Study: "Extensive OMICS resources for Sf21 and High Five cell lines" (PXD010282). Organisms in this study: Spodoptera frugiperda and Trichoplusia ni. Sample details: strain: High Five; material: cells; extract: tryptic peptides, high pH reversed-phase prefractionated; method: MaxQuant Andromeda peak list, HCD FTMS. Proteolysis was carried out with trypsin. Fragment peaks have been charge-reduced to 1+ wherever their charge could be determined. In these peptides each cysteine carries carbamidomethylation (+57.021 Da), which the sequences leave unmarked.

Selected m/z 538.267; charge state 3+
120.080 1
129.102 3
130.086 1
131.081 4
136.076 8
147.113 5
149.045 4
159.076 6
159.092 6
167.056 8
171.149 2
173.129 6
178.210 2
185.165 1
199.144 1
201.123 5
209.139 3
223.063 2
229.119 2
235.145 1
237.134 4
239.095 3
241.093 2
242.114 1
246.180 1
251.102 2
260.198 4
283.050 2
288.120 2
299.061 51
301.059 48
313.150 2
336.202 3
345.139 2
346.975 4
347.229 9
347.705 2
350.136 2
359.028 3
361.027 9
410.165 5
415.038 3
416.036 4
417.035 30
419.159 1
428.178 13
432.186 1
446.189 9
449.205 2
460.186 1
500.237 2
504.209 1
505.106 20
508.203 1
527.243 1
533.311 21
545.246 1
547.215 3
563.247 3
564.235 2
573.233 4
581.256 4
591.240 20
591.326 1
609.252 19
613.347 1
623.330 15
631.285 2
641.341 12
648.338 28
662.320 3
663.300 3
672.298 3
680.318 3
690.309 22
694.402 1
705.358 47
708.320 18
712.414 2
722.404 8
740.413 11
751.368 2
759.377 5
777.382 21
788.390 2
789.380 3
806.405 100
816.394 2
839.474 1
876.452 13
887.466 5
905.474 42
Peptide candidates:
* TGTADYVVTGDWSLK | 0.99
PTMs: none | Intensity explained: 55% | Bonds covered: 11 of 14 | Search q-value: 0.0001 | Protein match: Phosphoserine aminotransferase (LOC113500574, A0A7E5W997) | Protein positions: 91-105 | Neutral mass: 1611.779 Da | Order not fixed by the main ion series: T1-G2, T3-D5
Ions assigned:
147.113  y1
260.198  y2
347.229  y3
533.311  y4
648.338  y5
705.358  y6
806.405  y7
905.474  y8
159.076  b2
446.189  b5
609.252  b6
708.320  b7
129.102  y1-H2O
130.086  y1-NH3
788.390  y7-H2O
887.466  y8-H2O
242.114  b3-H2O
313.150  b4-H2O
428.178  b5-H2O
591.240  b6-H2O
690.309  b7-H2O
789.380  b8-H2O
131.081  a2
581.256  a6
171.149  internal VV-CO
173.129  internal VT-CO
199.144  internal VV
201.123  internal VT
288.120  internal TAD
345.139  internal GTAD
350.136  internal ADY
449.205  internal ADYV
460.186  internal TGDW
136.076  imm. Y
159.092  imm. W